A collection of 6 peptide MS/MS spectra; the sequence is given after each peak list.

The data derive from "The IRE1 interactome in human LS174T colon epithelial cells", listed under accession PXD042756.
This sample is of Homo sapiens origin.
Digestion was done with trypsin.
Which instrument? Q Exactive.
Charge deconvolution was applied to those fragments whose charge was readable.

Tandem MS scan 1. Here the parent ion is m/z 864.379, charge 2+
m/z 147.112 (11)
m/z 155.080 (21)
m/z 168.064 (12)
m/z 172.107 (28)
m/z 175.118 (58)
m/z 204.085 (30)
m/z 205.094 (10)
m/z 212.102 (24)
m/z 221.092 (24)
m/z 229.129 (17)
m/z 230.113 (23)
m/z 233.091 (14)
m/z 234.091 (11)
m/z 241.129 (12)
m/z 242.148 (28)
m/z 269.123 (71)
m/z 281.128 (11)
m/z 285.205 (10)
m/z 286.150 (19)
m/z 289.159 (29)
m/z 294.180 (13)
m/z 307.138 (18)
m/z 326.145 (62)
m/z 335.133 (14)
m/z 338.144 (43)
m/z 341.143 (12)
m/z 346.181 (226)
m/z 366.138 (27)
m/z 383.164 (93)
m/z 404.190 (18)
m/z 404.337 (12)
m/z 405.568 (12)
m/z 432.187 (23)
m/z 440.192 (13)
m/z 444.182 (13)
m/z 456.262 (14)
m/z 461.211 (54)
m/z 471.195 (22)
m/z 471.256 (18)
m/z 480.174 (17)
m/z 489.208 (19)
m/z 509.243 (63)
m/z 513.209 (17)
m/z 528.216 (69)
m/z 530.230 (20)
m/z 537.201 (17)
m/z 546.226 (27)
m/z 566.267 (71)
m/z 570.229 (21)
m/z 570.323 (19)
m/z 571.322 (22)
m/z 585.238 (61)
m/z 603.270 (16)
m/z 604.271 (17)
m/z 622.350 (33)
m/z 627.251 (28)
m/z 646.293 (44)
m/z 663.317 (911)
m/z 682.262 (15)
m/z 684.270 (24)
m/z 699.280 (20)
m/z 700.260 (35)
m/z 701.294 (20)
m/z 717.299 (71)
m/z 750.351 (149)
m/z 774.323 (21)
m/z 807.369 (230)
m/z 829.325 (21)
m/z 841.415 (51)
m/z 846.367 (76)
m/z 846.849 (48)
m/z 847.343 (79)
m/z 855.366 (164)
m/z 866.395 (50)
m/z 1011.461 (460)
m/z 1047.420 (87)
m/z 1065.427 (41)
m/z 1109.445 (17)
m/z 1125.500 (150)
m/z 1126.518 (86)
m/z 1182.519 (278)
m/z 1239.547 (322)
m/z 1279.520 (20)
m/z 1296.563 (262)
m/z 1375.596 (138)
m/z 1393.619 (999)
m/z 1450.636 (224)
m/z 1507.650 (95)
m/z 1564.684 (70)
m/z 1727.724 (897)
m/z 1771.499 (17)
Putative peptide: YGGGPGGGNFGGSPGYGGGR
Posterior probability: 99%
Could also be: n/a
Intensity explained: 76%; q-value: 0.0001; Source protein: Heterogeneous nuclear ribonucleoproteins A2/B1 (HNRNPA2B1, P22626); Observed mass: 1726.743 Da
Explained peaks: 1393.619 (y16+), 663.317 (y7+), 1011.461 (y11+), 1239.547 (y14+), 1182.519 (y13+), 1296.563 (y15+), 807.369 (y9+), 346.181 (y4+), 1450.636 (y17+), 855.366 (prec-H2O++), 1125.500 (y12+), 750.351 (y8+), 1375.596 (y16-H2O+), 1507.650 (y18+), 383.164 (internal-PGGGN), 1047.420 (b13-H2O+), 847.343 (b10-NH3+), 846.367 (y10-H2O+), 717.299 (b9+), 269.123 (internal-GGGP), 566.267 (y6+), 1564.684 (y19+), 528.216 (b7-H2O+), 509.243 (y5+), 585.238 (b8-H2O+), 175.118 (y1+), 461.211 (a6+), 646.293 (y7-NH3+), 1065.427 (b13+), 700.260 (b9-NH3+), 289.159 (y3+), 546.226 (b7+), 212.102 (internal-GGP), 221.092 (b2+), 432.187 (b5+), 471.195 (b6-H2O+), 155.080 (internal-GP), 774.323 (y19-NH3++), 699.280 (b9-H2O+), 530.230 (internal-PGGGNF), 1279.520 (y15-NH3+), 489.208 (b6+), 404.190 (a5+), 307.138 (a4+), 335.133 (b4+), 205.094 (internal-FG)

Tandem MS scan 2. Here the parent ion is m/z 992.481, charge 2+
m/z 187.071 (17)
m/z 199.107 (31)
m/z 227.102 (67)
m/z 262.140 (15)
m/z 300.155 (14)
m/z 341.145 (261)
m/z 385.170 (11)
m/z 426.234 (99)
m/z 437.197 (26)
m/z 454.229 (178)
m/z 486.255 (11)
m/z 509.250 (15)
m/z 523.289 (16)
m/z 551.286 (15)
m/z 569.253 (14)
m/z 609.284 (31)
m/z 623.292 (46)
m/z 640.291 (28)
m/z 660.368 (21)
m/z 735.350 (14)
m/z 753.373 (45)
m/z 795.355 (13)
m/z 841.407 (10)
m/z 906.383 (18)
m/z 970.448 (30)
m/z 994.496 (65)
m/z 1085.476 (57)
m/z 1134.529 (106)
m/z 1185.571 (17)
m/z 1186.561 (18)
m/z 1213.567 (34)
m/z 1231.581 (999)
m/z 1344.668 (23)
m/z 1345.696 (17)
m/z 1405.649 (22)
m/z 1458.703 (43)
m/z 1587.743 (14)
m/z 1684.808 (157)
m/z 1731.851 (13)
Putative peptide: DAIPENLPPLT(+27.99)ADFAEDK
Posterior probability: 90%
Could also be: n/a
Intensity explained: 80%; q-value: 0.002; Source protein: Albumin (ALB, P02769); Observed mass: 1982.947 Da
Explained peaks: 1231.581 (y11+), 341.145 (internal-PEN), 454.229 (internal-IPEN), 1684.808 (y15+), 1134.529 (y10+), 227.102 (internal-PE), 753.373 (b7+), 1458.703 (y13+), 1213.567 (y11-H2O+), 609.284 (y5+), 199.107 (internal-PE-CO), 640.291 (b6+), 1344.668 (y12+), 906.383 (y8-H2O+), 187.071 (b2+), 262.140 (y2+), 1587.743 (y14+), 300.155 (b3+), 795.355 (y7+)

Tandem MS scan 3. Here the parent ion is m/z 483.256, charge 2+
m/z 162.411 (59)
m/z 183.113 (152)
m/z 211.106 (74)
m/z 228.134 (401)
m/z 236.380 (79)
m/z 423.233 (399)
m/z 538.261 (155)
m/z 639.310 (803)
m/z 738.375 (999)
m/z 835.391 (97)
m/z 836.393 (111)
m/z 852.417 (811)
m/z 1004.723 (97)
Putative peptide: INVTDFTR
Posterior probability: 99%
Could also be: n/a
Intensity explained: 88%; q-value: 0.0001; Observed mass: 964.497 Da
Explained peaks: 738.375 (y6+), 852.417 (y7+), 639.310 (y5+), 228.134 (b2+), 423.233 (y3+), 538.261 (y4+), 835.391 (y7-NH3+), 211.106 (b2-NH3+)

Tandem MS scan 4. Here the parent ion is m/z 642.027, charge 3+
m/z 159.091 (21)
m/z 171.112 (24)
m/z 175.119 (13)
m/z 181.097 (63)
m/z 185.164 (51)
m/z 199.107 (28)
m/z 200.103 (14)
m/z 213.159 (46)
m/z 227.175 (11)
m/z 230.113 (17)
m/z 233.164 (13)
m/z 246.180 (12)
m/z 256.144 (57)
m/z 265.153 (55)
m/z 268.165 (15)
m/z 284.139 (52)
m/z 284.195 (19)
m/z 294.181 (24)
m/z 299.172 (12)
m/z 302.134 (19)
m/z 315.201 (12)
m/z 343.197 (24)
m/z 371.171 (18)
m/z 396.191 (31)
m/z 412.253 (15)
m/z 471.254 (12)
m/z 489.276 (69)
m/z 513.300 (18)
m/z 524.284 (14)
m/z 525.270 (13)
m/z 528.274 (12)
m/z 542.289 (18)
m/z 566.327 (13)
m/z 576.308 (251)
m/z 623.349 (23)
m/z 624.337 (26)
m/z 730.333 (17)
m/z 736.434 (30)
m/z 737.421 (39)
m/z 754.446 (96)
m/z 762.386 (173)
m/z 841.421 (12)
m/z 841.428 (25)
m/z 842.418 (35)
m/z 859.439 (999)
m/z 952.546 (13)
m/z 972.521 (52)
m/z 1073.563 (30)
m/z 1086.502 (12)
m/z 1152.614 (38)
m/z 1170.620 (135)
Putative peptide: IVAQTAGIPTLPWSGSGLR
Posterior probability: 99%
Could also be: n/a
Intensity explained: 90%; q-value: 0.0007; Source protein: Acetyl-CoA carboxylase 1 (ACACA, Q13085); Observed mass: 1923.059 Da
Explained peaks: 859.439 (y8+), 576.308 (y6+), 762.386 (y7+), 1170.620 (y11+), 754.446 (b8+), 489.276 (y5+), 181.097 (internal-PT-H2O), 256.144 (internal-PW-CO), 284.139 (internal-PW), 972.521 (y9+), 185.164 (a2+), 213.159 (b2+), 737.421 (b8-NH3+), 1152.614 (y11-H2O+), 842.418 (y8-NH3+), 736.434 (b8-H2O+), 1073.563 (y10+), 199.107 (internal-PT), 624.337 (b7-NH3+), 841.428 (y8-H2O+), 171.112 (internal-VA), 343.197 (internal-TAGI), 623.349 (b7-H2O+), 159.091 (imm. W), 284.195 (b3+), 513.300 (b5+), 371.171 (internal-PWS), 230.113 (internal-QT), 412.253 (b4+), 268.165 (internal-GIP), 200.103 (internal-AQ), 566.327 (b6-H2O+), 175.119 (y1+), 952.546 (b10+), 299.172 (internal-VAQ)

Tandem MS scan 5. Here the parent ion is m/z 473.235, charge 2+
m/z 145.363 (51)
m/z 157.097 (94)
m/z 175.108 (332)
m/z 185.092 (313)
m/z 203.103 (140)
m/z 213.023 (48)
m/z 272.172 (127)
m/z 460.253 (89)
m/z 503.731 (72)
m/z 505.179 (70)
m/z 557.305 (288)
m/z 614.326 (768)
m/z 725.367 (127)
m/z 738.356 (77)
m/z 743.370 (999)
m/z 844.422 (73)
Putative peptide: TTEGPSTPR
Posterior probability: 99%
Could also be: n/a
Intensity explained: 85%; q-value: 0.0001; Source protein: Serine/threonine-protein kinase/endoribonuclease IRE2 (ERN2, Q76MJ5); Observed mass: 944.455 Da
Explained peaks: 743.370 (y7+), 614.326 (y6+), 175.108 (a2+), 185.092 (b2-H2O+), 557.305 (y5+), 203.103 (b2+), 272.172 (y2+), 460.253 (y4+), 844.422 (y8+)

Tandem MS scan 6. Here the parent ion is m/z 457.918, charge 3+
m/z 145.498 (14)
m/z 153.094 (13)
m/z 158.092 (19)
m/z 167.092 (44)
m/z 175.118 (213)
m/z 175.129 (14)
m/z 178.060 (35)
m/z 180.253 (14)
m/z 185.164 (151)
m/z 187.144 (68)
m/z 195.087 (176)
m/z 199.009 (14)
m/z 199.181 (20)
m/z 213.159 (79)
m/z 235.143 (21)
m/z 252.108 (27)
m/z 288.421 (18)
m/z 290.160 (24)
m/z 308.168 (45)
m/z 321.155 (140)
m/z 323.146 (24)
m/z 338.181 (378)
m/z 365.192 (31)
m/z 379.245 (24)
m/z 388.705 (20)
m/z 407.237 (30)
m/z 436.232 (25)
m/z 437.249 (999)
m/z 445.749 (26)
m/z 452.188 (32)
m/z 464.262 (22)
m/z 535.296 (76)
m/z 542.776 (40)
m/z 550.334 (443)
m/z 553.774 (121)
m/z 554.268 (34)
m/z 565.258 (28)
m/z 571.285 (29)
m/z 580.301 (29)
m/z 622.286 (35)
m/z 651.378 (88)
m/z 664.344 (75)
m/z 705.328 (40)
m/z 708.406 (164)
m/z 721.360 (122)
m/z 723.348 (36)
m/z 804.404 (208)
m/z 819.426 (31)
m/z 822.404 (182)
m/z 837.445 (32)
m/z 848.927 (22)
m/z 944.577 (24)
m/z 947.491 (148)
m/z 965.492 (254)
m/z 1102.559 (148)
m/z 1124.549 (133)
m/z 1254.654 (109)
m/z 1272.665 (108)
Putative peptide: VLGHGAEGTIVYR
Posterior probability: 99%
Could also be: n/a
Intensity explained: 85%; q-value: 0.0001; Source protein: Serine/threonine-protein kinase/endoribonuclease IRE1 (ERN1, O75460); Observed mass: 1370.732 Da
Explained peaks: 437.249 (y3+), 550.334 (y4+), 338.181 (y2+), 965.492 (y9+), 175.118 (y1+), 804.404 (b9-H2O+), 822.404 (b9+), 195.087 (internal-GH), 708.406 (y6+), 185.164 (a2+), 1102.559 (y10+), 947.491 (y9-H2O+), 321.155 (y2-NH3+), 721.360 (b8+), 1254.654 (y12-H2O+), 1272.665 (y12+), 651.378 (y5+), 213.159 (b2+), 535.296 (b6+), 664.344 (b7+), 308.168 (internal-LGH), 167.092 (internal-GH-CO), 542.776 (y10-H2O++), 837.445 (y7+), 819.426 (y7-H2O+), 365.192 (internal-LGHG), 407.237 (b4+), 571.285 (y11-H2O++), 580.301 (y11++), 252.108 (internal-GHG), 323.146 (internal-GHGA), 379.245 (a4+), 464.262 (b5+), 158.092 (y1-NH3+)